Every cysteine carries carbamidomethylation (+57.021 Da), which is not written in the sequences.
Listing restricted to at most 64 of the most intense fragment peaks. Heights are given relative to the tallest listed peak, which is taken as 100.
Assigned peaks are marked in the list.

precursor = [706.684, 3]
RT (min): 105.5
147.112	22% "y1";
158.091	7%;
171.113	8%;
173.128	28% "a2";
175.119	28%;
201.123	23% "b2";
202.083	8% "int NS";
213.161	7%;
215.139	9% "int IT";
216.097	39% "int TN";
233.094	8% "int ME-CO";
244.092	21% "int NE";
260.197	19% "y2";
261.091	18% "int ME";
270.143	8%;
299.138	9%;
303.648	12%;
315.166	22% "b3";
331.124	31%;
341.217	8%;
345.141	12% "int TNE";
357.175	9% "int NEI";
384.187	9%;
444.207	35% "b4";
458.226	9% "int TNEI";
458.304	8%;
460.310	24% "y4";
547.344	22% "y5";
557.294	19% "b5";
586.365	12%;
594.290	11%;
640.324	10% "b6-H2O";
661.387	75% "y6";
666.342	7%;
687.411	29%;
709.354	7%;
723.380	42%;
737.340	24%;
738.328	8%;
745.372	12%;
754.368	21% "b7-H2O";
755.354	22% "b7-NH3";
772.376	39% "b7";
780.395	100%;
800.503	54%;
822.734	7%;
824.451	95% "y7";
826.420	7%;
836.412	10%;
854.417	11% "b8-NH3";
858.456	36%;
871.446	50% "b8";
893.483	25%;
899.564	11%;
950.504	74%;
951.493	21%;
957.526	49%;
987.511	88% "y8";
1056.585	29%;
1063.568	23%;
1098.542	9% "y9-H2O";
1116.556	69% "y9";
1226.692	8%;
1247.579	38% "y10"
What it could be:
* VTNEITNVMEYYNSSLIK (almost certain)
Formula: C93H148N22O32S
Share of listed intensity explained: 54%
Measured neutral mass: 2117.030 Da
Residues the ladder does not order: V1-T2, T6-N7, S15-L16
Probable co-eluting peptide: IKSDSDVLVVIGIGGSYLGAR, 3+, precursor 707.06. Ions: y1 175.119, y7 723.380, b7 745.372, y8 780.395, b8 858.456, y9 893.483, y10 950.504, b9 957.526, b10 1056.585, b12 1226.692

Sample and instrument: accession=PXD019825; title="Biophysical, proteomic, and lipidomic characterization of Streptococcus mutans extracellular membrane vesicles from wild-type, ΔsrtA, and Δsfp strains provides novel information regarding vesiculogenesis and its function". The sample analysed here came from Streptococcus mutans serotype C. The enzyme used for digestion was trypsin. MS used: Q Exactive HF.